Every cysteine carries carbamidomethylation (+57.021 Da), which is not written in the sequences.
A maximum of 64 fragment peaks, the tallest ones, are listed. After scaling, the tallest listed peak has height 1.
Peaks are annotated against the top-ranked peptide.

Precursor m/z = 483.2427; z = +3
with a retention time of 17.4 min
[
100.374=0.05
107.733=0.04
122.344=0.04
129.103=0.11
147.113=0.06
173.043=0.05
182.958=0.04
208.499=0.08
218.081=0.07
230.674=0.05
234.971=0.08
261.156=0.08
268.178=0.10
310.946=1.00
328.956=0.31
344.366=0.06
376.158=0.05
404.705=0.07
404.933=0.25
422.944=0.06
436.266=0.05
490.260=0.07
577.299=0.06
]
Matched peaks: {"y1-18": 129.10, "y1": 147.11, "y2": 261.16, "b2-17": 268.18, "b4-17": 436.27, "y4": 490.26, "y5": 577.30}
Rank 1: KRPATDDSSTQNK (very likely)
Mods: none
Monoisotopic mass: 1446.7063 Da
Taxon: Homo sapiens
Precursor neutral mass: 1446.706 Da

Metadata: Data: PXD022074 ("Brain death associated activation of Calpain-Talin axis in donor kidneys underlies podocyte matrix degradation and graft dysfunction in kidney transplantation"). The sample was prepared from Homo sapiens. The peptides result from digestion with trypsin. Spectrometer: Q Exactive HF.